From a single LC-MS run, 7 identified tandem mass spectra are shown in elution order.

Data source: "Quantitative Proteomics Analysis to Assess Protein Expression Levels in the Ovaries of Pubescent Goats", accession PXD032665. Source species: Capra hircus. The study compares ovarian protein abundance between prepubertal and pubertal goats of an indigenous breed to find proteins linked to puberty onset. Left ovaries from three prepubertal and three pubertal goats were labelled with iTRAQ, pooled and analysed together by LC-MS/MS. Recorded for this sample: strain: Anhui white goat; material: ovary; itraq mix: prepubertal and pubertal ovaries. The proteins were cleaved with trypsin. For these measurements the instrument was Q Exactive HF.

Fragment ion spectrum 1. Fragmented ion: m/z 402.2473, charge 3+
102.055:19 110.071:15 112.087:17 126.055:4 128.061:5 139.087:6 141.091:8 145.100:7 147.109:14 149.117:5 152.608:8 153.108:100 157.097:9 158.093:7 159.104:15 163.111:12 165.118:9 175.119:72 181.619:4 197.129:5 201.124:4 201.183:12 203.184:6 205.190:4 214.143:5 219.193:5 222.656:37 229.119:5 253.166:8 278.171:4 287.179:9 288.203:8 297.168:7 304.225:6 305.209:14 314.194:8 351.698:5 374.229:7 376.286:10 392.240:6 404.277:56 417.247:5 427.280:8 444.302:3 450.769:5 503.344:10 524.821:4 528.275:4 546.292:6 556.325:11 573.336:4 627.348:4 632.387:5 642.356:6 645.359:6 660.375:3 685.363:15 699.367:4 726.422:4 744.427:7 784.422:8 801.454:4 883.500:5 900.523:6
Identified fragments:
- imm. E, 102.055
- imm. R-NH3, 112.087
- y1-NH3, 158.093
- y1, 175.119
- y3-NH3²⁺, 214.143
- y3²⁺, 222.656
- y4-H2O²⁺, 278.171
- y4²⁺, 287.179
- intact tag, 305.209
- y2-NH3, 314.194
- y5²⁺, 351.698
- a1, 376.286
- b1, 404.277
- y3-NH3, 427.280
- y3, 444.302
- b2, 503.344
- int(EEIR), 528.275
- y4-NH3, 556.325
- y4, 573.336
- b3, 632.387
- y5-NH3, 685.363
- y6-NH3, 784.422
- y6, 801.454
Top hit: (+304.21)-VVEEIRR
Certainty: 95%
Not ruled out: nothing close

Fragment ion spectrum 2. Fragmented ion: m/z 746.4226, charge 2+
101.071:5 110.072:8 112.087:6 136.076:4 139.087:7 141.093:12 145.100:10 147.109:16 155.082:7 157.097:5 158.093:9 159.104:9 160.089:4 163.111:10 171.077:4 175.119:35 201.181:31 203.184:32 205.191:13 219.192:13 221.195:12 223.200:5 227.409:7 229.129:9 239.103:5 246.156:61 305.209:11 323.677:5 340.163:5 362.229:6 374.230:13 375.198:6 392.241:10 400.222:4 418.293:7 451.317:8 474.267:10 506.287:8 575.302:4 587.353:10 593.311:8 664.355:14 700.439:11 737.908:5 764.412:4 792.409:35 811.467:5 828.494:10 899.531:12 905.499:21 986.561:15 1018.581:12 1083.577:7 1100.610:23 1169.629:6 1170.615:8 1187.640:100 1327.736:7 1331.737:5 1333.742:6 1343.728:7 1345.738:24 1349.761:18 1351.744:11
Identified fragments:
- imm. Q, 101.071
- imm. R-NH3, 112.087
- y1-NH3, 158.093
- y1, 175.119
- y2-NH3, 229.129
- y2, 246.156
- y3, 375.198
- b1, 392.241
- int(SAQL), 400.222
- y4, 474.267
- b2, 506.287
- b3-H2O, 575.302
- y5, 587.353
- b4, 664.355
- y6, 700.439
- precursor-NH3²⁺, 737.908
- b5, 792.409
- y7-NH3, 811.467
- y7, 828.494
- y8, 899.531
- b6, 905.499
- y9, 986.561
- b7, 1018.581
- y10-NH3, 1083.577
- y10, 1100.610
Top hit: (+304.21)-SNSAQLLVEAR
Certainty: 99%
Not ruled out: nothing close

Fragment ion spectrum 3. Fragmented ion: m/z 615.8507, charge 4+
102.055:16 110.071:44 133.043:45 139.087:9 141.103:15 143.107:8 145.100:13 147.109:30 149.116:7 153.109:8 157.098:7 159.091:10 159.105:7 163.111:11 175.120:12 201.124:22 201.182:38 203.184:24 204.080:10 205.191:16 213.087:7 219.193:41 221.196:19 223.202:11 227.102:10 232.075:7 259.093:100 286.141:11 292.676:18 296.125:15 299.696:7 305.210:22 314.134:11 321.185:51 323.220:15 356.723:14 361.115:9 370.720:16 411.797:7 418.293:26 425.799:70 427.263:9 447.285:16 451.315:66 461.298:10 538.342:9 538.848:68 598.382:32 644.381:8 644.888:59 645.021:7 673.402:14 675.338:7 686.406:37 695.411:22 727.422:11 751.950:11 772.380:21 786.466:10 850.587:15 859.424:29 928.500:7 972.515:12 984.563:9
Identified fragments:
- imm. E, 102.055
- imm. C(cam), 133.043
- int(PDT-H2O), 296.125
- y2²⁺, 299.696
- intact tag, 305.210
- int(PDT), 314.134
- int(C(+57.02)AE), 361.115
- b1, 418.293
- b2²⁺, 425.799
- y1, 451.315
- b4²⁺, 538.848
- y2, 598.382
- b6²⁺, 644.888
- b7-H2O²⁺, 686.406
- b7²⁺, 695.411
- y3, 727.422
- b8²⁺, 751.950
- b2, 850.587
Top hit: (+304.21)-LK(+304.21)PEPDTLC(+57.02)AEFK(+304.21)
Certainty: 99%
Not ruled out: nothing close

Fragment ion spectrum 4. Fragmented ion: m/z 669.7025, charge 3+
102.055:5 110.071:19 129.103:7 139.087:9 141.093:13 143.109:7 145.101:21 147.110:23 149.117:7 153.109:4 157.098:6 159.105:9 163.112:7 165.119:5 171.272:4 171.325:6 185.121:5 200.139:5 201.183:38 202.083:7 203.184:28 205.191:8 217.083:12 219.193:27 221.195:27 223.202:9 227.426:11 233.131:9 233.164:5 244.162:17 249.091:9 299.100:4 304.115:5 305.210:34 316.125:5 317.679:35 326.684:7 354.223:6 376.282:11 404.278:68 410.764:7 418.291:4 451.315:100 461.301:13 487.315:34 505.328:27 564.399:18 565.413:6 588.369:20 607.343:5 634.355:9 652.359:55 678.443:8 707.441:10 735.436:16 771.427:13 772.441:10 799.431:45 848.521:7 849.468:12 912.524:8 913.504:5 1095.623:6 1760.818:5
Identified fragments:
- int(TDS), 304.115
- intact tag, 305.210
- int(SNN), 316.125
- a1, 376.282
- b1, 404.278
- y1, 451.315
- b2-H2O, 487.315
- b2, 505.328
- y2, 564.399
- b3-H2O, 634.355
- b3, 652.359
- y3, 678.443
- b4-CH4SO, 735.436
- b4, 799.431
- b5, 912.524
Top hit: (+304.21)-VTM(+15.99)FLTDSNNIK(+304.21)
Certainty: 99%
Not ruled out: nothing close

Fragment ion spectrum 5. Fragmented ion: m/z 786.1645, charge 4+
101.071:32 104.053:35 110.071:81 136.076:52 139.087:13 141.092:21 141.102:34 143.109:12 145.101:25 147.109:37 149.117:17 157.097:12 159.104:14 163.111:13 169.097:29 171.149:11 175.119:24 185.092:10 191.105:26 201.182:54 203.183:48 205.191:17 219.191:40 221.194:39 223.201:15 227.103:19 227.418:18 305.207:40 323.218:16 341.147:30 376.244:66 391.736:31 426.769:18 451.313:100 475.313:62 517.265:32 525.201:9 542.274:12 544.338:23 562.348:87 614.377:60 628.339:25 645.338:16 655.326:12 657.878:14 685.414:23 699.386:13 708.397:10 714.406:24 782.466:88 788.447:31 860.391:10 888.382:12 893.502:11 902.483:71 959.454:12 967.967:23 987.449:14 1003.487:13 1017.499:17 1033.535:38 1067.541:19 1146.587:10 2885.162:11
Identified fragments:
- imm. Q, 101.071
- imm. M, 104.053
- imm. H, 110.071
- imm. Y, 136.076
- int(PA-CO), 141.102
- int(GV), 157.097
- int(PA), 169.097
- int(SP), 185.092
- int(PE), 227.103
- b1, 376.244
- y4²⁺, 391.736
- y1, 451.313
- b2, 475.313
- b3-H2O, 544.338
- b3, 562.348
- y2, 614.377
- y3, 685.414
- y4, 782.466
- b5, 788.447
- y5-NH3, 893.502
- b6, 902.483
- b15-NH3²⁺, 959.454
- b15²⁺, 967.967
- b16²⁺, 1017.499
- b7, 1033.535
- b8, 1146.587
Top hit: (+304.21)-AVSPENMITYSENHGVVVQPAYK(+304.21)
Certainty: 99%
Not ruled out: nothing close

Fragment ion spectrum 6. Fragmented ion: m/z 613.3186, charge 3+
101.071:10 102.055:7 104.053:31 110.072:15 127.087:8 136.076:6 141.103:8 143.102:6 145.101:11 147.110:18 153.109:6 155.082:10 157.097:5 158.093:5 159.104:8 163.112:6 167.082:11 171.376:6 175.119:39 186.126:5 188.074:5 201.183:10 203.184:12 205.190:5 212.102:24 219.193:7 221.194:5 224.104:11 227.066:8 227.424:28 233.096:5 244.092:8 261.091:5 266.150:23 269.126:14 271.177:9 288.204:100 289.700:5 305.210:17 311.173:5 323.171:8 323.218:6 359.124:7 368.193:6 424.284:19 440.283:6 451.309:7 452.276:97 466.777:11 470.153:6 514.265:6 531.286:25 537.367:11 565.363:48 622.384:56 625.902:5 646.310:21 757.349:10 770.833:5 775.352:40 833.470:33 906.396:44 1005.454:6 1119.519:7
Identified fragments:
- imm. Q, 101.071
- imm. E, 102.055
- imm. M, 104.053
- int(GP-CO), 127.087
- int(GP), 155.082
- y1-NH3, 158.093
- y1, 175.119
- int(PN), 212.102
- int(ME-CO), 233.096
- int(DQ), 244.092
- int(ME), 261.091
- y4²⁺, 266.150
- y2-NH3, 271.177
- y2, 288.204
- intact tag, 305.210
- int(PNV), 311.173
- int(GPNV), 368.193
- a1, 424.284
- b1, 452.276
- y4-NH3, 514.265
- y4, 531.286
- a2, 537.367
- b2, 565.363
- b3, 622.384
- y5, 646.310
- y6-H2O, 757.349
- y6, 775.352
- b5, 833.470
- y7, 906.396
- y8, 1005.454
- y9, 1119.519
Top hit: (+304.21)-FLGPNVMEDQDLR
Certainty: 99%
Not ruled out: nothing close

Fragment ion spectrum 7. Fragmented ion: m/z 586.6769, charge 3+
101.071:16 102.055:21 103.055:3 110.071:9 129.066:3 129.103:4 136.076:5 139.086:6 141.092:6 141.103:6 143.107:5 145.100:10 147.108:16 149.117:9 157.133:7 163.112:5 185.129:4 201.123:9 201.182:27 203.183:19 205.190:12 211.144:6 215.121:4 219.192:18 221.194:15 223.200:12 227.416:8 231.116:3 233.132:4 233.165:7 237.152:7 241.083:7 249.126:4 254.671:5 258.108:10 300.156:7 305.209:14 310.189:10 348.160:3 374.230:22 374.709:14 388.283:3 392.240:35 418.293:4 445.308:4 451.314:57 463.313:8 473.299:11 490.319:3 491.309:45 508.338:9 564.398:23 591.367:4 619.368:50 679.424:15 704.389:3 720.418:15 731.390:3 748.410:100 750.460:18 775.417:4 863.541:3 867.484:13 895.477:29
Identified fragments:
- imm. Q, 101.071
- imm. E, 102.055
- int(LA-CO), 157.133
- int(LA), 185.129
- int(QE), 258.108
- intact tag, 305.209
- b1, 392.240
- y1, 451.314
- a2, 463.313
- b2-H2O, 473.299
- b2, 491.309
- y2, 564.398
- a3, 591.367
- b3, 619.368
- y3, 679.424
- a4, 720.418
- b4-NH3, 731.390
- b4, 748.410
- y4, 750.460
- y5, 863.541
- a5, 867.484
- b5, 895.477
Top hit: (+304.21)-SVQEFLADLK(+304.21)
Certainty: 99%
Not ruled out: nothing close